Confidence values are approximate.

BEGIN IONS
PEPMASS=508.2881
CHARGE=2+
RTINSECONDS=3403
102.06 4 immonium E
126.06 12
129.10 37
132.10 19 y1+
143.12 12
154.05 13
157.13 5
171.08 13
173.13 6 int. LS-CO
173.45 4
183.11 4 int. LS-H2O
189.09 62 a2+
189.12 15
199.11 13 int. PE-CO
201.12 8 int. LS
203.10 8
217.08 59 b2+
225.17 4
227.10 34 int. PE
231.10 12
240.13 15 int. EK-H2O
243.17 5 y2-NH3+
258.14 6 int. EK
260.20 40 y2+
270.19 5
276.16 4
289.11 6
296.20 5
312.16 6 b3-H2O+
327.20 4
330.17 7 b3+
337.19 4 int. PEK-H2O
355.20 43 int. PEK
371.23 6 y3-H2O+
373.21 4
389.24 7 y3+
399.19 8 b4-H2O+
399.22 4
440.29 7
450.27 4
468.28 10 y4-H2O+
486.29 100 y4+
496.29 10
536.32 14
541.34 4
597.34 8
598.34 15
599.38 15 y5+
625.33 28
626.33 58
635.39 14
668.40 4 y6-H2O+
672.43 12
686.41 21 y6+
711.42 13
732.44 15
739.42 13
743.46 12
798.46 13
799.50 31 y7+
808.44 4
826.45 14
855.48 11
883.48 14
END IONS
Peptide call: SELSLPEKL - almost certain
Formula: C45H78N10O16
Theoretical neutral mass: 1014.5597 Da
Error: +1.9 ppm
Matched intensity: 54%
Backbone bonds with an ion: 7 of 8
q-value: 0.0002
Protein's organism: Homo sapiens
Observed mass: 1014.562 Da
Stretches of unproven order: S1-E2

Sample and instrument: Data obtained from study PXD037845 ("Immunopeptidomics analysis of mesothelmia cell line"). Sample species: Homo sapiens. HLA class I immunopeptidome of a patient-derived epithelioid mesothelioma cell line, explored to find candidate tumor antigens (cancer testis antigens, endogenous retrovirus-derived and modified peptides) for vaccines. HLA-I peptides were immunoprecipitated from one cell line and fractionated into 10 pooled RP-HPLC fractions, each analysed by LC-MS/MS. Cryomilled cells lysed in IGEPAL buffer; HLA-I complexes captured with W6/32 antibody, eluted with 10% acetic acid, RP-HPLC fractionated into 48 fractions concatenated to 10; nanoLC C18 Orbitrap Fusion DDA, HCD, no enzyme. Take into account that no protease digestion was applied to these peptides. Instrument: Orbitrap Fusion.